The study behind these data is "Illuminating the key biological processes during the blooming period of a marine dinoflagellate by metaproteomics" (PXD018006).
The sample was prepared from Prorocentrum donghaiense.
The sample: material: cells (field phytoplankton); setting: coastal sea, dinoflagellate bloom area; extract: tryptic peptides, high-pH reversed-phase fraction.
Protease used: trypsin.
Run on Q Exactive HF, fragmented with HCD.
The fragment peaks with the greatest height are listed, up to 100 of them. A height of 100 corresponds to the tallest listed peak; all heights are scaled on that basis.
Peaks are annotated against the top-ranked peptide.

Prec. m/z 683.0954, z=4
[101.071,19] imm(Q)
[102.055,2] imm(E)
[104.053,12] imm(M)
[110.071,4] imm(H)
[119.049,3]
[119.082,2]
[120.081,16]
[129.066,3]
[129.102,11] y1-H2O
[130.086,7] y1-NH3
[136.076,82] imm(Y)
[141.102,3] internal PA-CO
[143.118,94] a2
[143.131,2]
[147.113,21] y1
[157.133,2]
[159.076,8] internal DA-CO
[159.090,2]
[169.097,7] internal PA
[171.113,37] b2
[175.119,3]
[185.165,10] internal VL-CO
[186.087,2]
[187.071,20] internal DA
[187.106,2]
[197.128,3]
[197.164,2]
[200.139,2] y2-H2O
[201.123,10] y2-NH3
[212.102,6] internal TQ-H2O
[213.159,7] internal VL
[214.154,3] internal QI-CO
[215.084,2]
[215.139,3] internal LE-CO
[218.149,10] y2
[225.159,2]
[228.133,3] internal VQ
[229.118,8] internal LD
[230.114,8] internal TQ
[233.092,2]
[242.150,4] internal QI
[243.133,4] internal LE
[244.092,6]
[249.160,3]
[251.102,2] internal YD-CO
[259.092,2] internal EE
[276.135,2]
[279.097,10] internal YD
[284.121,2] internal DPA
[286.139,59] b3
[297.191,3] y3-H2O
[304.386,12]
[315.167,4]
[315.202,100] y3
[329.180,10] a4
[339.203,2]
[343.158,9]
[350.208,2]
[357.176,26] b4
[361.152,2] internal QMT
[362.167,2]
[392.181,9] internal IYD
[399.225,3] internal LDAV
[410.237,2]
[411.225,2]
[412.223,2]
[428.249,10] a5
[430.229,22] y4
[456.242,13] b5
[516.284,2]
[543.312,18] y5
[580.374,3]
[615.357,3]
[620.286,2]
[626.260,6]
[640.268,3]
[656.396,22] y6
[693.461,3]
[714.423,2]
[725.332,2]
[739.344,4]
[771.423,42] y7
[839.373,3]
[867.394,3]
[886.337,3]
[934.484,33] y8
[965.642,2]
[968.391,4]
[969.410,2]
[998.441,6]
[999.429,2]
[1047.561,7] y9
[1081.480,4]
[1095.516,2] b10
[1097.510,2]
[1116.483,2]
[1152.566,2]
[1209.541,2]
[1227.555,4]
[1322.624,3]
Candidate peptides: {"GLDAVLEEMHVQMTQIYDLLDPAK": "99%"}
Molecular formula: C120H193N29O39S2
Precursor error: +2.7 ppm
Matched intensity: 83%
Backbone bonds with an ion: 14 of 23
Protein match: Triosephosphate isomerase (PCOR1329_LOCUS8507, A0ABN9Q7H6)
Protein positions: 575-598
Observed mass: 2728.352 Da
Order taken from the database: G1-L2, L6-H10, V11-Q15